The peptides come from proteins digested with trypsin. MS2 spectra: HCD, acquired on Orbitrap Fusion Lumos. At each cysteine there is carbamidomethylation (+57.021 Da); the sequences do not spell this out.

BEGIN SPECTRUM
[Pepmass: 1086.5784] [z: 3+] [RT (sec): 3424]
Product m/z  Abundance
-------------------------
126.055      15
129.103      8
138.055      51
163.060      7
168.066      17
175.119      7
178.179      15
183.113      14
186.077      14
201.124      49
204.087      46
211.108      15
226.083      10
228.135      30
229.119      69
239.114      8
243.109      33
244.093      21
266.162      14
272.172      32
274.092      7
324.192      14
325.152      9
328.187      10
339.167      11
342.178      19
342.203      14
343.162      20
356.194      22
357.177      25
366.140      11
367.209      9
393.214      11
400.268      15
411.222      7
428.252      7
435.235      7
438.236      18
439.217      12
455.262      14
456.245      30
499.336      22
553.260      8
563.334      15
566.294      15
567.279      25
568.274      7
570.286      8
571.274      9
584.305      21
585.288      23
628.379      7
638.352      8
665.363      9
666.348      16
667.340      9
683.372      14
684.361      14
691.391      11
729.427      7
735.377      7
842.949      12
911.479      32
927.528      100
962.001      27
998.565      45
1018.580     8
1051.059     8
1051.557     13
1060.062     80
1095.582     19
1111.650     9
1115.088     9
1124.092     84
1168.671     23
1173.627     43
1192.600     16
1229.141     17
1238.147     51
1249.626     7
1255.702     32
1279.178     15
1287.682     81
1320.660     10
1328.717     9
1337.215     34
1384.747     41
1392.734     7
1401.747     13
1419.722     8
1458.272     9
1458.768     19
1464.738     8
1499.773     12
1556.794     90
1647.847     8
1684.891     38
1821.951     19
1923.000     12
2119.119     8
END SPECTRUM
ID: EVINQVVEVGAPVTHKGDESGLAPTTEVKPR with an M+1 precursor, 85%
Modified residues: none | Matched intensity: 78% | Backbone bonds with an ion: 27 of 30 | Stretches of unproven order: E1-V2, P12-V13, P24-T25
Fragment assignments: 175.119 (y1), 201.124 (a2), 211.108 (b2-H2O), 228.135 (internal IN), 229.119 (b2), 239.114 (internal TH), 243.109 (internal NQ), 266.162 (internal HK), 272.172 (y2), 324.192 (b3-H2O), 328.187 (internal VVE), 342.178 (internal NQV), 342.203 (b3), 356.194 (internal INQ), 357.177 (internal EVGA), 367.209 (internal THK), 400.268 (y3), 428.252 (a4), 435.235 (internal PVTH), 438.236 (b4-H2O), 439.217 (b4-NH3), 455.262 (y8-H2O^2+), 456.245 (b4), 499.336 (y4), 563.334 (internal PVTHK), 566.294 (b5-H2O), 567.279 (b5-NH3), 584.305 (b5), 628.379 (y5), 665.363 (b6-H2O), 666.348 (b6-NH3), 683.372 (b6), 684.361 (y13-NH3^2+), 729.427 (y6), 842.949 (y16^2+), 911.479 (b8), 927.528 (y8), 962.001 (y18^2+), 998.565 (y9), 1051.059 (y20-H2O^2+), 1051.557 (y20-NH3^2+), 1060.062 (y20^2+), 1095.582 (y21^2+), 1111.650 (y10), 1115.088 (y22-H2O^2+), 1124.092 (y22^2+), 1168.671 (y11), 1173.627 (y23^2+), 1229.141 (y24-H2O^2+), 1238.147 (y24^2+), 1255.702 (y12), 1279.178 (y25-NH3^2+), 1287.682 (y25^2+), 1337.215 (y26^2+), 1384.747 (y13), 1392.734 (y27-NH3^2+), 1458.272 (y28^2+), 1458.768 (y28^2+ isotope), 1499.773 (y14), 1556.794 (y15), 1684.891 (y16), 1821.951 (y17), 1923.000 (y18), 2119.119 (y20)